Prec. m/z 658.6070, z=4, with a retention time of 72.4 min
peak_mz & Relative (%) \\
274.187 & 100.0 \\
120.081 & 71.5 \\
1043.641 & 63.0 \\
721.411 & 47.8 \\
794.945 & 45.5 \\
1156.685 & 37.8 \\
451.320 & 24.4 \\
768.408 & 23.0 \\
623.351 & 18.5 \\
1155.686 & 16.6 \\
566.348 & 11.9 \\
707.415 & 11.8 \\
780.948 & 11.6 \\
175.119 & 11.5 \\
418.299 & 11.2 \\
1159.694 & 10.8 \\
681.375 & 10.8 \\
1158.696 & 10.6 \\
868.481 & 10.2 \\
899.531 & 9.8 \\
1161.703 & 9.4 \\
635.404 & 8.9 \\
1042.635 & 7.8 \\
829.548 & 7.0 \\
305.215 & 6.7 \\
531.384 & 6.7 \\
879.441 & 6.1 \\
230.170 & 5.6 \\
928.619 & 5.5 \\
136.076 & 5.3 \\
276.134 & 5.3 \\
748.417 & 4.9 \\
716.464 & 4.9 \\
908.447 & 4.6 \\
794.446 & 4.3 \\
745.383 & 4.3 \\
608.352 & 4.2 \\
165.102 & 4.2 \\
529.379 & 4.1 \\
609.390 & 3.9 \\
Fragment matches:
y1: 451.320
y2: 566.348
y3: 681.375
y4: 768.408
b9^2+: 623.351
b11^2+: 721.411
b12^2+: 794.945
b13^2+: 868.481
y5-NH3: 879.441
int(FQ): 276.134
Imm-F: 120.081
tag ion: 305.215
Peptide: [+304.2071]-VSEGPRPFAPVFFQSDDK[+304.2071]
Conf.: 0.90
Chemical formula: C109[13C]14H185N25[15N]4O34 | Calculated monoisotopic mass: 2630.3990 Da | Share of listed intensity explained: 42% | Backbone bonds with an ion: 8 of 17 | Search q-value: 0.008 | Organism: Mus musculus | Neutral mass: 2630.399 Da | Order taken from the database: V1-A9, P10-V11

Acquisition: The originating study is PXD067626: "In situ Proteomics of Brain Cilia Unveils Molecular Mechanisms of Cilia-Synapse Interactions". The biological material was derived from Mus musculus. Recorded for this sample: extract: streptavidin-enriched biotinylated proteins; fraction: fraction 9. Digestion: trypsin. Fragmentation: HCD.